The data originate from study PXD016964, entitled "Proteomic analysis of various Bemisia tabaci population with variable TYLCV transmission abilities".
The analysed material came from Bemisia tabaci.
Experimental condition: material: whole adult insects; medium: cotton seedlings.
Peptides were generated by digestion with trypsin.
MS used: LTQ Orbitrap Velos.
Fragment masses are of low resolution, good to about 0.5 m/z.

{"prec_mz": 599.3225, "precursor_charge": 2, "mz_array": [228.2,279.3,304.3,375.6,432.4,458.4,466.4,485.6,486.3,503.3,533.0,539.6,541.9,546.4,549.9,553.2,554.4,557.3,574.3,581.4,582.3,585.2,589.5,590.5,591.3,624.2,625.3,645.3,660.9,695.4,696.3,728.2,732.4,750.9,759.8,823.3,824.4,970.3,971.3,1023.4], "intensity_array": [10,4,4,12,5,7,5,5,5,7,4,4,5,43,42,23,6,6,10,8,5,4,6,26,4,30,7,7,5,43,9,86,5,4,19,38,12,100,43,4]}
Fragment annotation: y4 at 553.2, y5 at 624.2, y6 at 695.4, y7 at 823.3, y8 at 970.3, y8^2+ at 485.6, y9^2+ at 549.9, b2 at 228.2, b4 at 503.3, b5 at 574.3, b6 at 645.3, b7 at 732.4, b9 at 1023.4, b4-NH3 at 486.3, b5-NH3 at 557.3, parent-H2O^2+ at 590.5, y5 13C at 625.3, y6 13C at 696.3, y7 13C at 824.4, y8 13C at 971.3
Top hit: VKFQAASQYR (high, 99%)
Modifications: none
Precursor mass error: +0.2 ppm
Cleavages seen: 8 of 9
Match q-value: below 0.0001
Precursor neutral mass: 1196.630 Da